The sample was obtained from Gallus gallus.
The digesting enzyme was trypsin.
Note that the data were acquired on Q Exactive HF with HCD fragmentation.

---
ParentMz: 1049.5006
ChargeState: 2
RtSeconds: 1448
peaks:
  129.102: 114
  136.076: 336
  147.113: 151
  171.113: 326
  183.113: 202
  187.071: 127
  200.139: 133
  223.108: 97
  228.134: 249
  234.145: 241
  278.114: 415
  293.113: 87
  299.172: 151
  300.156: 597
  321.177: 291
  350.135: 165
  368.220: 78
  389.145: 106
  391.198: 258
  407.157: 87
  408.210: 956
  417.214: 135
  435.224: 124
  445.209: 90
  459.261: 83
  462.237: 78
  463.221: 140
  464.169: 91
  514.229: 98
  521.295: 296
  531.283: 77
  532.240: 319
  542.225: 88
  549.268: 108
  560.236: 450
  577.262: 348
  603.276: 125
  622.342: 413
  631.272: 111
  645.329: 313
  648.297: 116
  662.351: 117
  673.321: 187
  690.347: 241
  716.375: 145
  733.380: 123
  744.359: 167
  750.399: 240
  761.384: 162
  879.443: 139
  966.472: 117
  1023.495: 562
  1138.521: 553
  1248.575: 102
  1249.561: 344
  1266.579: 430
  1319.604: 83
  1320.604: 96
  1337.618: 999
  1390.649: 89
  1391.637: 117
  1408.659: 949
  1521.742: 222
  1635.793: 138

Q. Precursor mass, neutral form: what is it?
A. In daltons, 2096.987, from (m/z − 1.00728) × 2.

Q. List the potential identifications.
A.
  LGEYNLAAQDGSEQTISSSK | 0.99

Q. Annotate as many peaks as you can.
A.
- y1, 147.11
- y2, 234.15
- y3, 321.18
- y4, 408.21
- y5, 521.30
- y6, 622.34
- y7, 750.40
- y8, 879.44
- y9, 966.47
- y10, 1023.50
- y11, 1138.52
- y12, 1266.58
- y13, 1337.62
- y14, 1408.66
- y15, 1521.74
- y16, 1635.79
- b2, 171.11
- b3, 300.16
- b4, 463.22
- b5, 577.26
- b6, 690.35
- b7, 761.38
- y1-H2O, 129.10
- y7-NH3, 733.38
- y12-H2O, 1248.58
- y12-NH3, 1249.56
- y13-H2O, 1319.60
- y13-NH3, 1320.60
- y14-H2O, 1390.65
- y14-NH3, 1391.64
- b4-H2O, 445.21
- b5-NH3, 560.24
- b6-NH3, 673.32
- b7-NH3, 744.36
- a4, 435.22
- a5, 549.27
- a6, 662.35
- GE internal, 187.07
- NL-CO internal, 200.14
- NL internal, 228.13
- YN internal, 278.11
- EY internal, 293.11
- NLA internal, 299.17
- GEY internal, 350.14
- EYN-H2O internal, 389.15
- YNL internal, 391.20
- EYN internal, 407.16
- YNLA internal, 462.24
- imm(Y), 136.08

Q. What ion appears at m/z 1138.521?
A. The signal at m/z 1138.521 is annotated y11: the last 11 residues (DGSEQTISSSK), charge 1+.

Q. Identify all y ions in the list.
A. y1, y2, y3, y4, y5, y6, y7, y8, y9, y10, y11, y12, y13, y14, y15 and y16.

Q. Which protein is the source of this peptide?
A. Trypsin I-P1 (Q90627), residues 75 to 94 (other genes whose proteins hold it: 8).

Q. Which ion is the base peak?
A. That peak, m/z 1337.618, is y13: the last 13 residues (AQDGSEQTISSSK), charge 1+.